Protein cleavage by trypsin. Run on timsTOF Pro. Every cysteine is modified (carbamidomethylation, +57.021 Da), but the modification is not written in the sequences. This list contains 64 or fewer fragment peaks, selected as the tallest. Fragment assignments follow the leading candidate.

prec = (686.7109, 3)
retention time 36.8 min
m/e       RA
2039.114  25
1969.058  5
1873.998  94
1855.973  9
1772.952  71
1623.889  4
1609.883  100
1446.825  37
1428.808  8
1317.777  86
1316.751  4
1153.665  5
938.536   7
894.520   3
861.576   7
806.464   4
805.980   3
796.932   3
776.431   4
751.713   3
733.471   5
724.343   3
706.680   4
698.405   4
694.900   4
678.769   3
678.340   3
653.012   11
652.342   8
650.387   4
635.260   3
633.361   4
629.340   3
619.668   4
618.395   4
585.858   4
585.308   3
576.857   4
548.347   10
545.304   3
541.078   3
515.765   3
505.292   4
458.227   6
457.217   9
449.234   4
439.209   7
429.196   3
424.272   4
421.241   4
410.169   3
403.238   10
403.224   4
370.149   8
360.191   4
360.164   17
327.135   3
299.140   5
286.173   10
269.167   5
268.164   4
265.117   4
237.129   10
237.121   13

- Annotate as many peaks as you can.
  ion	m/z
y3	360.164
y4	457.217
y5	585.308
y6	698.405
y8	894.520
y12	1317.777
y13	1446.825
y14	1609.883
y15	1772.952
y16	1873.998
b3	286.173
b4	449.234
y4-H2O	439.209
y13-H2O	1428.808
y14-NH3(2+)	796.932
y16-H2O	1855.973
y17-H2O	1969.058
b3-H2O	268.164
a4	421.241
int(TY-CO)	237.121
int(TY)	265.117
int(YY-CO)	299.140
int(YY)	327.135

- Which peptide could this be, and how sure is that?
  ALTYYEPGLRPVLKPHGF
Match probability: 0.99
Other candidates: none

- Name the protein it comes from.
  Small ribosomal subunit protein uS9 (rpsI, B8H554), residues 113 to 130.

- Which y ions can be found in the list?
  y3, y4, y5, y6, y8, y12, y13, y14, y15 and y16.

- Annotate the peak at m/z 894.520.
  It is y8 at m/z 894.520: the last 8 residues (PVLKPHGF), charge 1+.

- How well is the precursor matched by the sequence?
  m/z calculated: 686.7106. Resulting error: +0.5 ppm.